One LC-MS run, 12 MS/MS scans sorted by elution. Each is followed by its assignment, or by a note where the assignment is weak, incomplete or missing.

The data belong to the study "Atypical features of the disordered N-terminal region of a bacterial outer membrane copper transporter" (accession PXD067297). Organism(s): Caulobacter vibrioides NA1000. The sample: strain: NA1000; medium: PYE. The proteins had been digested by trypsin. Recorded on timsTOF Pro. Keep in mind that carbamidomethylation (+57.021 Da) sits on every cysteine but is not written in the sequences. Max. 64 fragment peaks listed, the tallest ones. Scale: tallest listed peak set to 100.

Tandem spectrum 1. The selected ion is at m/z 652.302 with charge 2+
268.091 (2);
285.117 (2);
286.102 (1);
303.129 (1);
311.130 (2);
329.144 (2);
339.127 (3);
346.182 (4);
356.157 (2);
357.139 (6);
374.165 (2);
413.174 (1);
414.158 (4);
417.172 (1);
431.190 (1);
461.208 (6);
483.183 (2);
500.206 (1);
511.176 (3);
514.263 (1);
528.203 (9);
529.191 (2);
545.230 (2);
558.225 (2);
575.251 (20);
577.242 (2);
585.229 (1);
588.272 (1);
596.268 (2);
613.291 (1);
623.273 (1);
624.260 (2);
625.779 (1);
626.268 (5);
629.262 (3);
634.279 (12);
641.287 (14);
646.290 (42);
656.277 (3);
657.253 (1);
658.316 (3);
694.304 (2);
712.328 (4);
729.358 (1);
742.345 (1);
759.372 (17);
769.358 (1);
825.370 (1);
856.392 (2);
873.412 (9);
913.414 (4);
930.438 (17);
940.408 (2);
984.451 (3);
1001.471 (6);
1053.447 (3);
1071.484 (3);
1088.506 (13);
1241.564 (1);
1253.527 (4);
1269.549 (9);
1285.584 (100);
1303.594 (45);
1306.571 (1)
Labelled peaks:
ion	m/z
y3 +NGR	346.18
y4 +D	461.21
y5 +N	575.25
y6 +A	646.29
y7 +L	759.37
y8 +N	873.41
y9 +G	930.44
y10 +A	1001.47
y11 +S	1088.51
y12++ +S	588.27
b3 +QSS	303.13
b4 +A	374.17
b5 +G	431.19
b6 +N	545.23
b7 +L	658.32
b8 +A	729.36
y5-NH3	558.23
y6-NH3	629.26
y7-NH3	742.35
y8-NH3	856.39
y9-NH3	913.41
y10-NH3	984.45
y11-NH3	1071.48
b3-H2O	285.12
b3-NH3	286.10
b4-H2O	356.16
b4-NH3	357.14
b5-H2O	413.17
b5-NH3	414.16
b6-NH3	528.20
b7-NH3	641.29
b8-NH3	712.33
b10-H2O	940.41
precursor	1303.59
Ranked matches:
- QSSAGNLANDNGR | high, 99%
Species: Caulobacter vibrioides | Observed mass: 1302.589 Da

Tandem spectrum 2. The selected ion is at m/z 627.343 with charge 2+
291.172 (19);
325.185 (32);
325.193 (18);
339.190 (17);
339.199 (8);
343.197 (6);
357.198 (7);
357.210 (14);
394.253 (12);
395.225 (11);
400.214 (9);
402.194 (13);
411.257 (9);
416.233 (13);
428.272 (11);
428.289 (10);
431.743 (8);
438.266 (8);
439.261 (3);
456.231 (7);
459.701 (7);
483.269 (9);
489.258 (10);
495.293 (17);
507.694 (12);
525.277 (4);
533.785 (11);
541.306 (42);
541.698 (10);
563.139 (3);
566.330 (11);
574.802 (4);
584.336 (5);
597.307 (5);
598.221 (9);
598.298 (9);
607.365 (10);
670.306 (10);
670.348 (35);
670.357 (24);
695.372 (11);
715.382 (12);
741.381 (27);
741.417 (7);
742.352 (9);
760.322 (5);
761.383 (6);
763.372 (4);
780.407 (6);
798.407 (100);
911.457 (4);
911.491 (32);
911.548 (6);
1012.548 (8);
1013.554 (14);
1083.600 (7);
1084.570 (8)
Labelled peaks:
ion	m/z
y5	541.31
y6 +E	670.35
y7 +A	741.38
y8 +G	798.41
y9 +I	911.49
y10 +T	1012.55
b4	343.20
b7 +IGA	584.34
y8-H2O	780.41
y11-NH3++	533.79
b4-H2O	325.19
b5-H2O	438.27
b6-H2O	495.29
b7-H2O	566.33
b8-H2O	695.37
internal AATI	357.21
Ranked matches:
- VAATIGAEPAPTR | high, 99%
Species: Caulobacter vibrioides | Observed mass: 1252.671 Da

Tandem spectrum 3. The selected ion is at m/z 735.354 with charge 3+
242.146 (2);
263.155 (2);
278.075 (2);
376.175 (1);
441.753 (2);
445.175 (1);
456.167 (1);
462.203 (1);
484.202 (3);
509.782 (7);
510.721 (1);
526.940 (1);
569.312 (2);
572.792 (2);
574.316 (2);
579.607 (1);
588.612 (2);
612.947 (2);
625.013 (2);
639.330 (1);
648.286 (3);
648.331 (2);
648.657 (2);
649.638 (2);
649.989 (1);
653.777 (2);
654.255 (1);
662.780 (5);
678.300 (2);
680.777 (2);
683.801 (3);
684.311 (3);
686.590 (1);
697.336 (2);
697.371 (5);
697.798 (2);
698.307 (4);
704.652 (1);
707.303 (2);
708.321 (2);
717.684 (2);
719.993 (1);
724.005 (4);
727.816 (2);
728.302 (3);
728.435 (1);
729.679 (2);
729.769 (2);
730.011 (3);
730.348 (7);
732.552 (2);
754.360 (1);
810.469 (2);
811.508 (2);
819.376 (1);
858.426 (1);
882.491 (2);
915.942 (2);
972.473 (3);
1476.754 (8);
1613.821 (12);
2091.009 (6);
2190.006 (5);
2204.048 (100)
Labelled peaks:
ion	m/z
y5	569.31
y6 +Q	697.37
y7 +I	810.47
y9++ +HA	509.78
y12++ +MAG	639.33
y15 +GAA	1476.75
y16 +H	1613.82
b7	728.30
b15++	697.80
b16++ +I	754.36
b14-NH3++	653.78
precursor-NH3+++	729.68
precursor	2204.05
precursor-NH3+++ M+1	730.01
precursor-NH3+++ M+2	730.35
Ranked matches:
- GGFNNTHGAAMAGHAIQHAVSR | fairly high, 90%
Species: Caulobacter vibrioides | Observed mass: 2203.040 Da

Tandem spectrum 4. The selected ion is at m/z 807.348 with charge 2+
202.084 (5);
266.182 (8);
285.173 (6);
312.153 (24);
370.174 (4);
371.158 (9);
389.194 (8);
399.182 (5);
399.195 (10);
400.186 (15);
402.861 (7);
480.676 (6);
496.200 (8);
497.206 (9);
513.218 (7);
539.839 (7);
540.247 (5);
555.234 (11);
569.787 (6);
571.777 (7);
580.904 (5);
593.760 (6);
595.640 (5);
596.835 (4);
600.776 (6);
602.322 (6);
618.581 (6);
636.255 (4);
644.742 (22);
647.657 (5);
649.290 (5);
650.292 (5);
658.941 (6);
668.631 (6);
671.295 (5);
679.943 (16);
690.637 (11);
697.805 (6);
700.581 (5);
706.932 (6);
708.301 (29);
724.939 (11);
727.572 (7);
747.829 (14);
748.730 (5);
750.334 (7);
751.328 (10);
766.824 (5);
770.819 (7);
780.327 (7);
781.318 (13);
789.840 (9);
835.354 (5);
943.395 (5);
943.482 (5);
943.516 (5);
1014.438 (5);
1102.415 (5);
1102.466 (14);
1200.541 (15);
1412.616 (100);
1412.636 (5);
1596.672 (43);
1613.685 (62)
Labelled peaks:
ion	m/z
y3 +DHK	399.20
y5 +YS	649.29
y6 +M	780.33
y7 +Y	943.40
y8 +A	1014.44
y10 +VS	1200.54
y10++	600.78
y12 +PD	1412.62
y13++ +S	750.33
b2 +NS	202.08
b7	671.30
y12-H2O++	697.81
b5-NH3	496.20
precursor	1613.69
Ranked matches:
- NSPDVSAYMYSDHK | high, 99%
Species: Caulobacter vibrioides | Observed mass: 1612.681 Da

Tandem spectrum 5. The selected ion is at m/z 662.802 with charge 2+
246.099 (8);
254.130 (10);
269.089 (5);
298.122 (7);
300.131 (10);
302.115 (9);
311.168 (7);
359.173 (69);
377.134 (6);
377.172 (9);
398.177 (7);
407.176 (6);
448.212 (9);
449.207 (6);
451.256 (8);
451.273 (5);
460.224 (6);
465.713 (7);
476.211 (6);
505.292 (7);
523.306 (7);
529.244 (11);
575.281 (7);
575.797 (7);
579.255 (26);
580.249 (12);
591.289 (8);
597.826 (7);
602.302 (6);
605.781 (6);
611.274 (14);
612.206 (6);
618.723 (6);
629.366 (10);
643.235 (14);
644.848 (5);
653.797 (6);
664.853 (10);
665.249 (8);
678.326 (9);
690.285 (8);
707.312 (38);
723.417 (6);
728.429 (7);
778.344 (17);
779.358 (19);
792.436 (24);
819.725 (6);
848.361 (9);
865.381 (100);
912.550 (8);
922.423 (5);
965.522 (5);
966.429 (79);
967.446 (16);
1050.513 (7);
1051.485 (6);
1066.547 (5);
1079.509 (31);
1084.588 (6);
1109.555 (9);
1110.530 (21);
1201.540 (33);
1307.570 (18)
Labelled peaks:
ion	m/z
y3 +SDR	377.17
y4 +A	448.21
y5 +M	579.26
y6 +Q	707.31
y7 +A	778.34
y8 +S	865.38
y9 +T	966.43
y10 +L	1079.51
y11++ +M	605.78
b3 +NML	359.17
b4 +T	460.22
y6-NH3	690.29
y8-NH3	848.36
b5-H2O	529.24
precursor-H2O++	653.80
Ranked matches:
- NMLTSAQMASDR | high, 99%
Species: Caulobacter vibrioides | Observed mass: 1323.589 Da

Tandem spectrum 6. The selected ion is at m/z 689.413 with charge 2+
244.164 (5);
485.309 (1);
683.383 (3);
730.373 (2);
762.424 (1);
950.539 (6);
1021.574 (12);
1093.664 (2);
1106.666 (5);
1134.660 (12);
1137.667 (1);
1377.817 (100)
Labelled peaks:
ion	m/z
y2 +PK	244.16
b10	1021.57
b11 +L	1134.66
a11	1106.67
precursor	1377.82
Ranked matches:
- RIVANLAPADLPK | low, 60%
Observed mass: 1376.811 Da

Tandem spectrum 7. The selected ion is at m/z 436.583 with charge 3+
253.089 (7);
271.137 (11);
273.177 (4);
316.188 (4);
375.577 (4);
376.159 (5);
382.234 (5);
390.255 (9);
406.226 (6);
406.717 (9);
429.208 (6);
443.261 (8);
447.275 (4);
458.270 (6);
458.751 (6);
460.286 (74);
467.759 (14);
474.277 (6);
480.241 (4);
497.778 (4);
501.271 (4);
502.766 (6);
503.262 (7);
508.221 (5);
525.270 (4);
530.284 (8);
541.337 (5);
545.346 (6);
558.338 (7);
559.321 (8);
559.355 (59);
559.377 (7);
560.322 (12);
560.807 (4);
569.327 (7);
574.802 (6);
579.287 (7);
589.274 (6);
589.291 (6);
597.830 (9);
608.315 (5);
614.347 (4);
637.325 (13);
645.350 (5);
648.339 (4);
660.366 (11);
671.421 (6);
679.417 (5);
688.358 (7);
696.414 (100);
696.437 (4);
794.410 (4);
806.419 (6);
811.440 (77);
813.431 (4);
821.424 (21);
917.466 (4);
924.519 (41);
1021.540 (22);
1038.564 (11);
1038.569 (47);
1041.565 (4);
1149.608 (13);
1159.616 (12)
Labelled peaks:
ion	m/z
y4	460.29
y5 +V	559.36
y6 +H	696.41
y7 +D	811.44
y7++	406.23
y8 +I	924.52
y9 +N	1038.57
y10++ +V	569.33
y11++ +G	597.83
y4-NH3	443.26
y5-H2O	541.34
y7-NH3	794.41
y9-NH3	1021.54
y10-H2O++	560.32
y10-NH3++	560.81
internal GVN	271.14
Ranked matches:
- LGVNIDHVATIR | high, 99%
Species: Caulobacter vibrioides | Observed mass: 1306.727 Da

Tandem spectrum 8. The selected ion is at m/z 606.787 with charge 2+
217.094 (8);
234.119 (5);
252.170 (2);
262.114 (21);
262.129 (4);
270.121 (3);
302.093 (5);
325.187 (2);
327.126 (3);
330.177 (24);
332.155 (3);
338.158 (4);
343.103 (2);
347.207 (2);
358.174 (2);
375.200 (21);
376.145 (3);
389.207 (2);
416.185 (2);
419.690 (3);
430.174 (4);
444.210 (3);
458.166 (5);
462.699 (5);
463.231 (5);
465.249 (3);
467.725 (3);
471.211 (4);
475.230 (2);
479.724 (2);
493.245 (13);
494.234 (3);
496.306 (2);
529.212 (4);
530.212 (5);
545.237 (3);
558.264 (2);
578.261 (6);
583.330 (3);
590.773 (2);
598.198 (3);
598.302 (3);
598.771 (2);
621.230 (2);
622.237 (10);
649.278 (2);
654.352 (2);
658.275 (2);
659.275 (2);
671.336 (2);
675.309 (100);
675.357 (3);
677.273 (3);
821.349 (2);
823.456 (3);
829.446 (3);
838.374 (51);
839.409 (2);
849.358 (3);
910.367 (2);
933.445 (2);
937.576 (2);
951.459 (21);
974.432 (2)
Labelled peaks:
ion	m/z
y4	463.23
y5 +D	578.26
y6 +P	675.31
y6++	338.16
y7 +Y	838.37
y7++	419.69
y8 +I	951.46
b2 +FN	262.11
b3 +I	375.20
y7-NH3	821.35
y8-H2O	933.45
b3-NH3	358.17
a2	234.12
a3	347.21
internal PDN	327.13
internal PDNM	458.17
Ranked matches:
- FNIYPDNMAK | high, 99%
Species: Caulobacter vibrioides | Observed mass: 1211.559 Da

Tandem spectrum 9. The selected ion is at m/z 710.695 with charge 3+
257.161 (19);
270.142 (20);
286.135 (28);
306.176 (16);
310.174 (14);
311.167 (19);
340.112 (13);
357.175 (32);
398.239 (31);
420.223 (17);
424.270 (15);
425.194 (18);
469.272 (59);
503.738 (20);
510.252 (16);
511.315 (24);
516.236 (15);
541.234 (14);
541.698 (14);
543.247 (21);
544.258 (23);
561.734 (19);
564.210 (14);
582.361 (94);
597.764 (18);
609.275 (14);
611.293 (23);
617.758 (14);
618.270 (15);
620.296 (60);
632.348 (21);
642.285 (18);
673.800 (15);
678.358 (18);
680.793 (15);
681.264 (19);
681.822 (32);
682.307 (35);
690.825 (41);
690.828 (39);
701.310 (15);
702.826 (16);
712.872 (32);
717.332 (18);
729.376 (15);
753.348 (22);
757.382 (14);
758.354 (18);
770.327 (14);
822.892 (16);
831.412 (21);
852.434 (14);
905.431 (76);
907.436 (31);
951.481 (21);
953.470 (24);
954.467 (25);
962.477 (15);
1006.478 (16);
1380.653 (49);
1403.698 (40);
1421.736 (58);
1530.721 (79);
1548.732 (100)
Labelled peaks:
ion	m/z
y6	620.30
y9 +GDL	905.43
y10 +T	1006.48
y10++	503.74
y12++ +YN	642.29
y13 +P	1380.65
y13++	690.83
y15 +PA	1548.73
y16++ +L	831.41
b5	398.24
b6 +A	469.27
b7 +L	582.36
y5-NH3	516.24
y13-H2O++	681.82
y13-NH3++	682.31
y14-H2O++	717.33
y15-H2O	1530.72
y16-NH3++	822.89
Ranked matches:
- AAALAALPAPYNTGDLSNGQSK | fairly high, 90%
Species: Caulobacter vibrioides | Observed mass: 2129.063 Da

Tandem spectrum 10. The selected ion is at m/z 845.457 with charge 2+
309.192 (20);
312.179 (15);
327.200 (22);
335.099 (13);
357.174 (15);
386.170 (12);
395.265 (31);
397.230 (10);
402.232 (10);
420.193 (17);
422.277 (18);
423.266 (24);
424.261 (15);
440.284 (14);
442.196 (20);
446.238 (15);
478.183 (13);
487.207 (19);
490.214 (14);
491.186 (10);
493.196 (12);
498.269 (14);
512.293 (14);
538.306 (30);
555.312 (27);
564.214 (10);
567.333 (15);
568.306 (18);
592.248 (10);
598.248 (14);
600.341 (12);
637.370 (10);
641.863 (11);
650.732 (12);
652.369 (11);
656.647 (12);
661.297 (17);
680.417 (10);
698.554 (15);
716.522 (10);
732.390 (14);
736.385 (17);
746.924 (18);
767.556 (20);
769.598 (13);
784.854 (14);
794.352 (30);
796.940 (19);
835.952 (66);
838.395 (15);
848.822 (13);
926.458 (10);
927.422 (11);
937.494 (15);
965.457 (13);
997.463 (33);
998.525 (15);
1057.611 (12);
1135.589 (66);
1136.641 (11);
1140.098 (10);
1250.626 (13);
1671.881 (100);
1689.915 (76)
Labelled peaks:
ion	m/z
y9	937.49
y11 +PT	1135.59
y11++	568.31
y12 +D	1250.63
b3 +QVV	327.20
b4 +I	440.28
b5 +D	555.31
b6 +P	652.37
b3-H2O	309.19
b4-H2O	422.28
b4-NH3	423.27
b7-NH3	736.39
Ranked matches:
- QVVIDPTGAIVATYDK | fairly high, 90%
Species: Caulobacter vibrioides | Observed mass: 1688.899 Da

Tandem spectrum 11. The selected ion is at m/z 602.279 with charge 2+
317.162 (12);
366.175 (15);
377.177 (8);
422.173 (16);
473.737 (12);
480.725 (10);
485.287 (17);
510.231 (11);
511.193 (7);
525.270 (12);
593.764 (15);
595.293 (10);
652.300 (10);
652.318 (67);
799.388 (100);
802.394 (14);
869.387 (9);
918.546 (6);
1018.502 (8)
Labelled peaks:
ion	m/z
y4	595.29
y5 +G	652.32
y6 +F	799.39
y7++ +F	473.74
precursor-NH3++	593.76
Ranked matches:
- ADAFFGAWYR | fairly high, 90%
Species: Caulobacter vibrioides | Observed mass: 1202.543 Da

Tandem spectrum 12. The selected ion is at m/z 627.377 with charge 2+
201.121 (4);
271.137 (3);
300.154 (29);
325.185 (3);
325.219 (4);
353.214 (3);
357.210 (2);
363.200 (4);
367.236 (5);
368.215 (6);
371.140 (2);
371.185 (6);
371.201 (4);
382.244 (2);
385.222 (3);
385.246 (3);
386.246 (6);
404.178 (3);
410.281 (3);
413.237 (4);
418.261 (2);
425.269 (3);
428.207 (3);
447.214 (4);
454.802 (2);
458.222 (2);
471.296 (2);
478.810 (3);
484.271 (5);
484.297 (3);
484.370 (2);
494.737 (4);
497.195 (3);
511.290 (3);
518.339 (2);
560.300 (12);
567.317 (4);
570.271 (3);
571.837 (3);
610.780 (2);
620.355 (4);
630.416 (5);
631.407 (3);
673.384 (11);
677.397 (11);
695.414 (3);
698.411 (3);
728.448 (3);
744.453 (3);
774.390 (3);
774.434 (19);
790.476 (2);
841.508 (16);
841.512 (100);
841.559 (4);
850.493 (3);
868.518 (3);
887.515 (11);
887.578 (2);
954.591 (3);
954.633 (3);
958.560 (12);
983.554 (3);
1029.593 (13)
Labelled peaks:
ion	m/z
y4	418.26
y6 +LV	630.42
y7 +N	744.45
y8 +P	841.51
y9 +I	954.59
b3 +ADL	300.15
b4 +I	413.24
internal IPN	325.19
Ranked matches:
- ADLIPNLVATVK | fairly high, 90%
Species: Caulobacter vibrioides | Observed mass: 1252.739 Da